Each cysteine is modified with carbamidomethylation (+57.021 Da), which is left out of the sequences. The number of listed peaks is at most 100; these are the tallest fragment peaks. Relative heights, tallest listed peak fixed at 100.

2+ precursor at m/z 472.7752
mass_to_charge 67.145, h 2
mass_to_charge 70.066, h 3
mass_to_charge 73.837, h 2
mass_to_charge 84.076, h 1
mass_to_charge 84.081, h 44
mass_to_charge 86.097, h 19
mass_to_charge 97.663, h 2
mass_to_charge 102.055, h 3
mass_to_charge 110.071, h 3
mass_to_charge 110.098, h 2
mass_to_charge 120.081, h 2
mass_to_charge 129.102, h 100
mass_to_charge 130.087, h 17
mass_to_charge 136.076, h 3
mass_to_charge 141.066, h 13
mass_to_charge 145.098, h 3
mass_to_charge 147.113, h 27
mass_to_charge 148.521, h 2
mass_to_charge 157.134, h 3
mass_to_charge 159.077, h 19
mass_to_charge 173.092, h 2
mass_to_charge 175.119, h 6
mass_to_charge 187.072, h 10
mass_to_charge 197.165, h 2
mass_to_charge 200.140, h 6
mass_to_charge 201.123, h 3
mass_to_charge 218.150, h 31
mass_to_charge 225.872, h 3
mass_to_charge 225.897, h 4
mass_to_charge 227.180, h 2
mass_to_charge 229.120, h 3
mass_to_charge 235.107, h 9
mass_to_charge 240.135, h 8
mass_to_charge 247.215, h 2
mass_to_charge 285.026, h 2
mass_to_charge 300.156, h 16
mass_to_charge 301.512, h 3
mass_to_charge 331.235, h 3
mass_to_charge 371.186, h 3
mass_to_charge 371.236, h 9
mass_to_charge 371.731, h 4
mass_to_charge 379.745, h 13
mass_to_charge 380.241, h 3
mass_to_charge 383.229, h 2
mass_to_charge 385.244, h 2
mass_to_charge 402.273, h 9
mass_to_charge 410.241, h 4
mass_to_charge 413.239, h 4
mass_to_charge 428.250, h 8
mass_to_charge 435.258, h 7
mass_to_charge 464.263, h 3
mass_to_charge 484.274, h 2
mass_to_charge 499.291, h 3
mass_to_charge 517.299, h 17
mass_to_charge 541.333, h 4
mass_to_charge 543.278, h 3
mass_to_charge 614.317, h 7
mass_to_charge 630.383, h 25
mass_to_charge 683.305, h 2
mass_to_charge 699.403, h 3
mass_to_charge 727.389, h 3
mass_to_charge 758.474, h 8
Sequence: GEKLDAIAK
Probability: 0.99
Chemical formula: C41H73N11O14; Calculated monoisotopic mass: 943.5338 Da; Share of listed intensity explained: 78%; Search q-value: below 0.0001; Neutral mass: 943.536 Da
Annotated peaks:
84.08 imm(K-NH3)
86.10 imm(L/I)
102.06 imm(E)
129.10 y1-H2O
130.09 y1-NH3
147.11 y1
159.08 a2
187.07 b2
200.14 y2-H2O
201.12 y2-NH3
218.15 y2
229.12 internal LD
300.16 internal LDA
331.24 y3
379.75 y7++
385.24 y4-NH3
402.27 y4
410.24 b4-H2O
413.24 internal LDAI
428.25 b4
435.26 y8-H2O++
464.26 prec-NH3++
499.29 y5-H2O
517.30 y5
543.28 b5
614.32 b6
630.38 y6
758.47 y7

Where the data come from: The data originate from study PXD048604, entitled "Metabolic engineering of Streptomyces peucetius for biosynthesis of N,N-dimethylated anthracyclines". The sample was sourced from Streptomyces peucetius subsp. caesius. Protein digestion was performed with trypsin. Instrument = Q Exactive HF; fragmentation = HCD.